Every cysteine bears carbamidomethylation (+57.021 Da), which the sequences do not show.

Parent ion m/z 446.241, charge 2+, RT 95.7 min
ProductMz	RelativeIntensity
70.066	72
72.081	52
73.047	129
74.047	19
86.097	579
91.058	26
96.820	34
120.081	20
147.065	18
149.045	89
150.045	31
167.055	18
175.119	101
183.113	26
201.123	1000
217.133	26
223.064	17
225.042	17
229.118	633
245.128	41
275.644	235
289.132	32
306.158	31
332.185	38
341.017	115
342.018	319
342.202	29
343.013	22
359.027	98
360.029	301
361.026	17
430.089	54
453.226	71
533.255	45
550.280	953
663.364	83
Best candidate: DLLPFMR, 99%
Modified residues: none; Chemical formula: C41H66N10O10S; Calculated mass: 890.4684 Da; Explained intensity: 74%; Source protein: Magnesium and cobalt efflux protein CorC (corC, P0AE80); Location: 121-127; Species: Escherichia coli
Peak labels: 70.066 (imm. P); 86.097 (imm. L/I); 120.081 (imm. F); 175.119 (y1); 201.123 (a2); 217.133 (internal PF-CO); 229.118 (b2); 245.128 (internal PF); 275.644 (y4++); 289.132 (y2-NH3); 306.158 (y2); 332.185 (y5++); 342.202 (b3); 453.226 (y3); 533.255 (y4-NH3); 550.280 (y4); 663.364 (y5)

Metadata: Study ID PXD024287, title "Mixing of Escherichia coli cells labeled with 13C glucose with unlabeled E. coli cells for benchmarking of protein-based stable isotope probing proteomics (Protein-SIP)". The sample under study is from Escherichia coli. Digested with trypsin. Measured on Q Exactive Plus (HCD).